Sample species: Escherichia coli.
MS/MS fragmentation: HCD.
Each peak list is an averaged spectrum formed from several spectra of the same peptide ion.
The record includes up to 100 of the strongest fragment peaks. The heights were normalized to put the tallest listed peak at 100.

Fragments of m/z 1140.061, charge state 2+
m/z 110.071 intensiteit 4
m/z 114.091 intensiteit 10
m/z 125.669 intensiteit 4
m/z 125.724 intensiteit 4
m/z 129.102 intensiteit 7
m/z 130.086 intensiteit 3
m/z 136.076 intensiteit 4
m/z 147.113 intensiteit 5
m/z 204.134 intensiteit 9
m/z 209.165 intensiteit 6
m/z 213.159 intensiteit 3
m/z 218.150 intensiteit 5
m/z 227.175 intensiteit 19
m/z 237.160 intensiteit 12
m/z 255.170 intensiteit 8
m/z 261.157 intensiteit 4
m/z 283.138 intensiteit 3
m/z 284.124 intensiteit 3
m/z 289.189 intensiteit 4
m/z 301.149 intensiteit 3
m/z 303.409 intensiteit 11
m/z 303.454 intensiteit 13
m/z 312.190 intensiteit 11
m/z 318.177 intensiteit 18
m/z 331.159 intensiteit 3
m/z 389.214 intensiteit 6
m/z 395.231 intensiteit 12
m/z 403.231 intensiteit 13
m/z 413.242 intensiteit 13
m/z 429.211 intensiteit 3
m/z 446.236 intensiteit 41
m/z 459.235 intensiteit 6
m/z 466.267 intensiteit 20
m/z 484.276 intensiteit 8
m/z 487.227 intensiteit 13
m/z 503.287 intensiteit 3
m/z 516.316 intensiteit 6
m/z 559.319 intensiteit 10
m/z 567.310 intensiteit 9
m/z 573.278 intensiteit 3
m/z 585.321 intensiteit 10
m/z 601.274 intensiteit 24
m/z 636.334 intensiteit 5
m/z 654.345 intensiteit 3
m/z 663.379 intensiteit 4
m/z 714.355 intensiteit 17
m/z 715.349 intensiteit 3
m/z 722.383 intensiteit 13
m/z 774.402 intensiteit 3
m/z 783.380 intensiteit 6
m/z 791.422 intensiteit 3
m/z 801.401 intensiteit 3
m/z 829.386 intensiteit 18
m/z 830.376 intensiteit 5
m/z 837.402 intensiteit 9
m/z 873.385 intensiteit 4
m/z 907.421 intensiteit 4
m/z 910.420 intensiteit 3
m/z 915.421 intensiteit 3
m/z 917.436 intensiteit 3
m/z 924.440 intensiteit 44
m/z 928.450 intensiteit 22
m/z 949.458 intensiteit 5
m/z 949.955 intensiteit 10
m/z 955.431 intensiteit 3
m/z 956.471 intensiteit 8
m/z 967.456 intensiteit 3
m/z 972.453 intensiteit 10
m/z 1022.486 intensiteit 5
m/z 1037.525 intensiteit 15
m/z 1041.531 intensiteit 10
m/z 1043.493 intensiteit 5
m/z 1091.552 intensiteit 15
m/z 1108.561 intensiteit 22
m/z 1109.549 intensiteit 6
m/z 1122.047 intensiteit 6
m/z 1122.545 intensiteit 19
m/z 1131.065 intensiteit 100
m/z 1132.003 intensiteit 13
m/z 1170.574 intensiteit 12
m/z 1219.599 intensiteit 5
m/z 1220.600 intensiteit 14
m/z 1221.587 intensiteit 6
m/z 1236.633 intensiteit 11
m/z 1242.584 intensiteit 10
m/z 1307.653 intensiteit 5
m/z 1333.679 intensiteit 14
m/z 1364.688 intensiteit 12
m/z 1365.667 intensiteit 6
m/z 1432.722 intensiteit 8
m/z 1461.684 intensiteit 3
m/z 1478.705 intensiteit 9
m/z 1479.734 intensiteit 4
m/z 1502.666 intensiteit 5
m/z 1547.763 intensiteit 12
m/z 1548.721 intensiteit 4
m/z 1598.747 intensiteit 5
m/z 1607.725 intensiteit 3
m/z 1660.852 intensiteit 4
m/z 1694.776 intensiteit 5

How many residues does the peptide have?
Its length is 23 residues.

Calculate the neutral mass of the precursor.
From (m/z − 1.00728) × 2 we get 2278.107 Da.

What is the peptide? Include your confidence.
* (+42.01)-VIGTATSENGAQAISDYLGANGK	99%

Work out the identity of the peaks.
a1: 114.091
y1-H2O: 129.102
y1-NH3: 130.086
immonium Y: 136.076
y1: 147.113
y2: 204.134
a2: 227.175
b2-H2O: 237.160
b2: 255.170
y3-NH3: 301.149
b3: 312.190
y3: 318.177
int. GTAT: 331.159
y4: 389.214
b4-H2O: 395.231
b4: 413.242
y5-NH3: 429.211
y5: 446.236
b5-H2O: 466.267
b5: 484.276
y6: 559.319
b6-H2O: 567.310
b6: 585.321
y13^2: 654.345
y7: 722.383
b8-H2O: 783.380
b8: 801.401
y8: 837.402
y9-NH3: 907.421
b9: 915.421
y9: 924.440
b10-NH3: 955.431
b10: 972.453
y10: 1037.525
b11: 1043.493
y11-NH3: 1091.552
y11: 1108.561
y11 isotope: 1109.549
p-H2O^2: 1131.065
y12-NH3: 1219.599
y12: 1236.633
b13: 1242.584
y13: 1307.653
y14: 1364.688
y15-NH3: 1461.684
y15: 1478.705
y17: 1694.776

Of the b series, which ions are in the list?
b2, b3, b4, b5, b6, b8, b9, b10, b11 and b13.

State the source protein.
3-oxoacyl-[acyl-carrier-protein] reductase FabG (fabG, P0AEK2), residues 32 to 54.

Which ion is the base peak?
m/z: 1131.065 | Ion: p-H2O^2 | Description: the whole peptide after loss of water